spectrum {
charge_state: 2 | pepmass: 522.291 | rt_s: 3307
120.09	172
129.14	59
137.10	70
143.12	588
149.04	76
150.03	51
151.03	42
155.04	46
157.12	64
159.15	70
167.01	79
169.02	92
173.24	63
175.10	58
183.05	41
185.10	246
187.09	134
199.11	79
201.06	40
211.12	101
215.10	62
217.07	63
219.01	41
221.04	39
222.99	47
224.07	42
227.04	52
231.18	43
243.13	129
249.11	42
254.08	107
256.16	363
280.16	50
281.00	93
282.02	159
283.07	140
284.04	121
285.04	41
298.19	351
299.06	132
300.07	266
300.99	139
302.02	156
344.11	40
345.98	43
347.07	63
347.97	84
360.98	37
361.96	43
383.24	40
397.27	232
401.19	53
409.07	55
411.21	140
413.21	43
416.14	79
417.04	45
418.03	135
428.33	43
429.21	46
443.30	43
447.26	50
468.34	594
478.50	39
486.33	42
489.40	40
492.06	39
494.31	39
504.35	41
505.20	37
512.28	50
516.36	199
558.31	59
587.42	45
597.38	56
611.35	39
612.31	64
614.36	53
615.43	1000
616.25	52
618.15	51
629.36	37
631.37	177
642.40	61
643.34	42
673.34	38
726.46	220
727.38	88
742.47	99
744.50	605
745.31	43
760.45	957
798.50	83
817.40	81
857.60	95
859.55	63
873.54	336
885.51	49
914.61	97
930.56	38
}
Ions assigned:
* 120.09 = Imm-F
* 159.15 = a2
* 169.02 = b2-H2O
* 185.10 = y1
* 187.09 = b2
* 280.16 = y2-H2O
* 298.19 = y2
* 300.07 = b3
* 397.27 = y3
* 411.21 = b4-H2O
* 429.21 = b4
* 468.34 = y4
* 558.31 = b5-H2O
* 615.43 = y5
* 616.25 = y5 isotope
* 629.36 = b6-H2O
* 726.46 = y6-H2O
* 744.50 = y6
* 745.31 = y6 isotope
* 857.60 = y7
* 859.55 = b8
* 914.61 = y8
Interpretation: EGLEFAVIR[Label:13C(6)15N(4)]
Match probability: 99%
Not ruled out: none in contention
Molecular formula: C41[13C]6H76N8[15N]4O14; Theoretical neutral mass: 1042.5687 Da; Matched intensity: 39%; Bonds covered: 8 of 8; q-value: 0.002; Precursor neutral mass: 1042.567 Da

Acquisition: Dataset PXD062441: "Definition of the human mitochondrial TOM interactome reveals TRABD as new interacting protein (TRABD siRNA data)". Species of origin: Homo sapiens. Recorded for this sample: strain: HEK293 Flp-In T-REx; material: whole cell lysate; medium: SILAC DMEM high glucose with 10% dialyzed FBS; time: 72 h after siRNA transfection; silac mix: TRABD siRNA versus non-targeting siRNA. Digest: trypsin. The instrument was Orbitrap Ascend, and the fragmentation method was HCD. Fragment m/z values are accurate only to about 0.5.